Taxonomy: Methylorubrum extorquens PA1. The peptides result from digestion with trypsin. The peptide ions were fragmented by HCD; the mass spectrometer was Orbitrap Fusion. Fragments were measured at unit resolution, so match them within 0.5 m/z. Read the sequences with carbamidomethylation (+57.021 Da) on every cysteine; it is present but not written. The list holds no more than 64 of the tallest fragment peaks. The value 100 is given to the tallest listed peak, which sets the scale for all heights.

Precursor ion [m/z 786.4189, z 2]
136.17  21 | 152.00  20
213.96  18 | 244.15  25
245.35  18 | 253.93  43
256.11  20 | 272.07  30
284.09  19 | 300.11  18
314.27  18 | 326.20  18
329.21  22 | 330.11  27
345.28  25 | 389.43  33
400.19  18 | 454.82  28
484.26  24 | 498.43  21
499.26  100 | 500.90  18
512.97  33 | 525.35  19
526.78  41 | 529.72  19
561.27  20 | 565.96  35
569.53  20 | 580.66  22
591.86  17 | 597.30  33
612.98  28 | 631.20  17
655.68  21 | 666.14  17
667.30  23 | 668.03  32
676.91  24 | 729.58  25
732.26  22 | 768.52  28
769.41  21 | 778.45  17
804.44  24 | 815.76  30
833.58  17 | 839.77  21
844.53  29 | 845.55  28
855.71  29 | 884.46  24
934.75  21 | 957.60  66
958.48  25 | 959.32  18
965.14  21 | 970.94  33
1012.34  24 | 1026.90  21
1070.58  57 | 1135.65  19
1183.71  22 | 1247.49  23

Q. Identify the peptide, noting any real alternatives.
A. STTVLIIDDDPVQR (99%)

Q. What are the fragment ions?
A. {"y4": 499.26, "y6 +DD": 729.58, "y7 +D": 844.53, "y8 +I": 957.60, "y9 +I": 1070.58, "y10 +L": 1183.71, "b4": 389.43, "b5-H2O": 484.26, "b6-H2O or y5-NH3": 597.30, "y8 M+1": 958.48}

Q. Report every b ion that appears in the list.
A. b4.